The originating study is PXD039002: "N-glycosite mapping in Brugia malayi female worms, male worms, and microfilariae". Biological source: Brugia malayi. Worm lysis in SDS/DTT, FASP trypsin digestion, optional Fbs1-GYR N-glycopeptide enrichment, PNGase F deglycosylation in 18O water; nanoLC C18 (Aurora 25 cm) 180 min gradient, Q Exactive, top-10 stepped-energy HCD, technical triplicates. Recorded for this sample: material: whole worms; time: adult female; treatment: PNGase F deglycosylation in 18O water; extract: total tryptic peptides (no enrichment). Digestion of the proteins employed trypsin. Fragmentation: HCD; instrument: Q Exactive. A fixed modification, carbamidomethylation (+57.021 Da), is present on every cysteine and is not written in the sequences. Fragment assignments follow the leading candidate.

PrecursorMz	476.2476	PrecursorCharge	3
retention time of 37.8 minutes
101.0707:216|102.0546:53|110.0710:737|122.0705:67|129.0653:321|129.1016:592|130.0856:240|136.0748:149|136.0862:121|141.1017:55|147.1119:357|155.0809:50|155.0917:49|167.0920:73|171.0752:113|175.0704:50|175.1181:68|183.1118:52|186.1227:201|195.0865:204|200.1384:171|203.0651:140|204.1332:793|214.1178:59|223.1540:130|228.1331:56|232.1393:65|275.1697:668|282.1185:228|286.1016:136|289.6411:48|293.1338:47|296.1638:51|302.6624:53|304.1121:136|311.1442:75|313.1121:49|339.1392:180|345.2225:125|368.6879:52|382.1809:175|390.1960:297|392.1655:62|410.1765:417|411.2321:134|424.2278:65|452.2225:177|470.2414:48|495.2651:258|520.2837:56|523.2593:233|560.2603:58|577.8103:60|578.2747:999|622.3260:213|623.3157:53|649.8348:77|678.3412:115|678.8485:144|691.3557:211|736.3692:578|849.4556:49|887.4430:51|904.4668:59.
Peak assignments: y1 +K (147.1119); y2 +G (204.1332); y3 +A (275.1697); y4 +D (390.1960); y6 +TS (578.2747); y6 2+ (289.6411); y7 +I (691.3557); y9 +VN (904.4668); y11 2+ +HI (577.8103); y13 2+ +SG (649.8348); y14 2+ +G (678.3412); b2 +AG (129.0653); b5 +SGH (410.1765); b6 +I (523.2593); b7 +V (622.3260); b8 +N (736.3692); b8 2+ (368.6879); b9 +I (849.4556); y1-H2O (129.1016); y1-NH3 (130.0856); y2-H2O (186.1227); y6-H2O (560.2603); y9-NH3 (887.4430); b5-H2O (392.1655); b7-H2O 2+ (302.6624); a2 (101.0707); a5 (382.1809); a6 (495.2651); precursor-H2O 3+ (470.2414); GH-CO internal (167.0920); SD-CO internal (175.0704); GH internal (195.0865); NI-CO internal (200.1384); SD internal (203.0651); VN internal (214.1178); NI internal (228.1331); SGH internal (282.1185); TSD-H2O internal (286.1016); TSD internal (304.1121); GSGH internal (339.1392); imm. H (110.0710); y14 2+ isotope (678.8485)
Candidate sequences:
1. AGSGHIVNITSDAGK, 0.99
Modified residues: none
Formula: C59H99N19O22
Precursor mass error: -0.2 ppm
Intensity explained: 84%
Cleavages seen: 12 of 14
From protein: Fatty acid synthase (Bm2014, A0A4E9F532)
Protein positions: 1122-1136